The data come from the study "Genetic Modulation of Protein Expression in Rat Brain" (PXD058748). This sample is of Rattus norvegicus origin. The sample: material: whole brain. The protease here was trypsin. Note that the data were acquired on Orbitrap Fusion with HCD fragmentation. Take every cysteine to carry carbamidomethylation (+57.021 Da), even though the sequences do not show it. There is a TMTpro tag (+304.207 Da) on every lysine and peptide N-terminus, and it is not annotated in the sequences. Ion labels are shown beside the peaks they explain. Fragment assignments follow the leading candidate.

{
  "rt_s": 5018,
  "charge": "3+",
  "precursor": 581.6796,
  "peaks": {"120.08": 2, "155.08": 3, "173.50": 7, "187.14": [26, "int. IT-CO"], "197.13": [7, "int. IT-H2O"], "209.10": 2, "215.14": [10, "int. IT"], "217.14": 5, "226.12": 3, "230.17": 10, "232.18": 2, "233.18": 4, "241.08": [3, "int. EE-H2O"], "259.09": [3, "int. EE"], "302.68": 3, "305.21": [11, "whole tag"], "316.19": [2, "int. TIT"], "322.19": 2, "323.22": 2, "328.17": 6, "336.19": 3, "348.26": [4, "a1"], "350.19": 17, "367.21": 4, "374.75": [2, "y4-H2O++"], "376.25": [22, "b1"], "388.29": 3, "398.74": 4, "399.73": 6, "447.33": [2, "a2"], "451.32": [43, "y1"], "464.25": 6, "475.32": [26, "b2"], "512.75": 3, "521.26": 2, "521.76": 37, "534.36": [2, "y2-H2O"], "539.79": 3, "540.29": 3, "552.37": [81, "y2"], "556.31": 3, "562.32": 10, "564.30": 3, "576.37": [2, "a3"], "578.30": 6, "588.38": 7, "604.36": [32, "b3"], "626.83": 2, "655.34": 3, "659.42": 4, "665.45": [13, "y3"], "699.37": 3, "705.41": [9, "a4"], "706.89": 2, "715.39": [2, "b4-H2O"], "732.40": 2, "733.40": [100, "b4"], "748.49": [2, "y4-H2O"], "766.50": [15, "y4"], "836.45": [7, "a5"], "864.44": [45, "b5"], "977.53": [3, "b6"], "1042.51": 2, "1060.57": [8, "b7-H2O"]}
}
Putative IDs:
1. AVEEMITITK	confident
Modified residues: only the fixed ones
Formula: C65[13C]14H137N13[15N]4O23S
Monoisotopic mass: 1742.0145 Da
From protein: Neurofilament medium polypeptide (Nefm, P12839)
Position in protein: 673-682
Taxon: Rattus norvegicus
Precursor neutral mass: 1742.017 Da
Order not shown by the fragments: none